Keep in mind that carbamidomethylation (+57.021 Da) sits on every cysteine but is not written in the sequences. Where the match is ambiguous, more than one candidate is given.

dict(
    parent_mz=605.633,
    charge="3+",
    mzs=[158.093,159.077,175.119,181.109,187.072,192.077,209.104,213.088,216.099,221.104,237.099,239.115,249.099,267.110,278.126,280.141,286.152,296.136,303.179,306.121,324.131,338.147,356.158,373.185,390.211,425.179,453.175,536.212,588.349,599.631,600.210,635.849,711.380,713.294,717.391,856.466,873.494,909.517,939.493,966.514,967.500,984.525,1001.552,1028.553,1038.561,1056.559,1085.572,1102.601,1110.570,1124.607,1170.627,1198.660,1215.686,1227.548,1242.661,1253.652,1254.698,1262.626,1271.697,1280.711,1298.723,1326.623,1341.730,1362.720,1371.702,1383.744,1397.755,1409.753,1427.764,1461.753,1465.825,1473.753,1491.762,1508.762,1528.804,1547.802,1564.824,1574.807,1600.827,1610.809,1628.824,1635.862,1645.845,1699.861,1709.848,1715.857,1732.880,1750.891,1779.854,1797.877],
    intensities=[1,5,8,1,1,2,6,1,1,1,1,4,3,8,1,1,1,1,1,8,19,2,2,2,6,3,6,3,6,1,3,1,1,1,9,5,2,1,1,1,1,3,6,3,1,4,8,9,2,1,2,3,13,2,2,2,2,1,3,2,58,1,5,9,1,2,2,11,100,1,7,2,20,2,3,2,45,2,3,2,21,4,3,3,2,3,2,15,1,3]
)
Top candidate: DAHEM[Oxidation]ITQREVVSQR, probability 99%
Modified residues: oxidation on M5 | Elemental formula: C73H123N25O27S | Bonds covered: 14 of 14 | From protein: Mitochondrial prohibitin complex protein 1 (phb-1, Q9BKU4) | Organism: Caenorhabditis elegans | Precursor neutral mass: 1813.877 Da
Explained peaks: [(1427.76, "y12-CH4SO"), (1298.72, "y11-CH4SO"), (1564.82, "y13-CH4SO"), (1628.82, "y13"), (1491.76, "y12"), (324.13, "b3"), (1215.69, "y10"), (1102.60, "y9"), (1362.72, "y11"), (717.39, "y6"), (306.12, "b3-H2O"), (175.12, "y1"), (1085.57, "y9-NH3"), (453.18, "b4"), (588.35, "y5"), (390.21, "y3"), (1001.55, "y8"), (159.08, "a2"), (856.47, "y7-NH3"), (1635.86, "y14-CH4SO"), (984.53, "y8-NH3"), (1699.86, "y14"), (600.21, "b5"), (1198.66, "y10-NH3"), (425.18, "a4"), (536.21, "b5-CH4SO"), (1473.75, "y12-H2O"), (338.15, "int AHE"), (373.19, "y3-NH3"), (1227.55, "b10"), (1610.81, "y13-H2O"), (873.49, "y7"), (713.29, "b6"), (296.14, "a3"), (286.15, "y2-NH3"), (303.18, "y2"), (1326.62, "b11"), (158.09, "y1-NH3"), (599.63, "prec-H2O+++"), (187.07, "b2")]

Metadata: The specimen is from Caenorhabditis elegans. Sample details: strain: syp-4::ha(ie29); gfp::cosa-1(meIs8); genotype: HA-tagged SYP-4, GFP-tagged COSA-1; material: meiotic nuclei from germline; time: young adult (48 hours after L1); medium: peptone-enriched nematode growth medium with E. coli OP50; treatment: bait: anti-HA antibody (SYP-4::HA); extract: anti-HA immunoprecipitation, in-gel digestion. Protein cleavage by chymotrypsin.